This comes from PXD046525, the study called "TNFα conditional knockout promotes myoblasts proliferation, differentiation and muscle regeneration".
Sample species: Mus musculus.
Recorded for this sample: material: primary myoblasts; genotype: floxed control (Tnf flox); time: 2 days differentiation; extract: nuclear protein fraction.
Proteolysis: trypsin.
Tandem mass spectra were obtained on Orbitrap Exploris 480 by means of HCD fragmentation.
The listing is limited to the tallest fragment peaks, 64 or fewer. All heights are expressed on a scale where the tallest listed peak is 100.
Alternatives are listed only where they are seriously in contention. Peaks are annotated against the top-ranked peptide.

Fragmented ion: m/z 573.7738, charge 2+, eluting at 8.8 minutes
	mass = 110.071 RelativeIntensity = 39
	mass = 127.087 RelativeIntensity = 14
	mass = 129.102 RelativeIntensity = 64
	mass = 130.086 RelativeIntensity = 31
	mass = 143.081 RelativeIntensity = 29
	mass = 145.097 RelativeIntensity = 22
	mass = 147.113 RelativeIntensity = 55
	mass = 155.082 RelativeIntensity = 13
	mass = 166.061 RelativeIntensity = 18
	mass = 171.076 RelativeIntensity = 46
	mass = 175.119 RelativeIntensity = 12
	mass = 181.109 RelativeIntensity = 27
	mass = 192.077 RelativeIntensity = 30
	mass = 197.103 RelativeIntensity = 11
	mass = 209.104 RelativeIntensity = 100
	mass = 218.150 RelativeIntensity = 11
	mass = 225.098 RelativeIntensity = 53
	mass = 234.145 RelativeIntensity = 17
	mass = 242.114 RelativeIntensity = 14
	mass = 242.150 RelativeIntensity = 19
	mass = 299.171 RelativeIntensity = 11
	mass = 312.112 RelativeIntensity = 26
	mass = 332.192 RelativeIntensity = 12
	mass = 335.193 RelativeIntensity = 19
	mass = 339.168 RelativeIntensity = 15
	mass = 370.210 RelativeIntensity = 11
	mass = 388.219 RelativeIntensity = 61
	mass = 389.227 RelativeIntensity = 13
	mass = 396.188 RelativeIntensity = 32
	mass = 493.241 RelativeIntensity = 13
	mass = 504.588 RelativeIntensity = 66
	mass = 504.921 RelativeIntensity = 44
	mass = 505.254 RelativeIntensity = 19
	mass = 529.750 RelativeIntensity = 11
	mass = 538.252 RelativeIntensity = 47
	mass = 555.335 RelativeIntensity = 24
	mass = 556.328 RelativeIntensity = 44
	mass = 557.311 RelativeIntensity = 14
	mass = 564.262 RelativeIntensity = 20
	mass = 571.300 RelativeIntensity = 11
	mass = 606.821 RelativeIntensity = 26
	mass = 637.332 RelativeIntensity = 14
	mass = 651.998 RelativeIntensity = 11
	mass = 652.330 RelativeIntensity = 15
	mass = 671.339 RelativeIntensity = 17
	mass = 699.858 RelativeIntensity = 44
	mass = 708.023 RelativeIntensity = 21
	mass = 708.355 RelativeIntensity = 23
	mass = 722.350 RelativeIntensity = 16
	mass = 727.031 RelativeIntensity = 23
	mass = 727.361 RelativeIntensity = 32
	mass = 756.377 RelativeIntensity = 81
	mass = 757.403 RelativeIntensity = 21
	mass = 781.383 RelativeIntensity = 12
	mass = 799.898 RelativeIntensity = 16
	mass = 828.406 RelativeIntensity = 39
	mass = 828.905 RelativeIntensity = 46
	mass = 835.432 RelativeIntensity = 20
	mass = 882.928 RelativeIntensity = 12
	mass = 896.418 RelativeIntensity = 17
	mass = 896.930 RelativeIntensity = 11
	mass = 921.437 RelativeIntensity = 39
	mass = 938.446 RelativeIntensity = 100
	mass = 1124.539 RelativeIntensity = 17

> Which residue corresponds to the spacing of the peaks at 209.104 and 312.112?
Measured gap 103.008 versus residue mass 103.009: a match to cysteine (C).

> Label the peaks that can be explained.
147.113: y1, 234.145: y2, 335.193: y3, 722.350: y6, 835.432: y7, 938.446: y8, 538.252: y9²⁺, 209.104: b2, 312.112: b3, 129.102: y1-H2O, 130.086: y1-NH3, 181.109: a2, 370.210: IQQ internal, 110.071: immonium H

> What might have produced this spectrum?
* AHCIQQMTSK	0.99

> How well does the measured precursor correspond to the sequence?
Error +0.8 ppm vs. calculated m/z 573.7734.

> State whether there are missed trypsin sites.
No site was missed.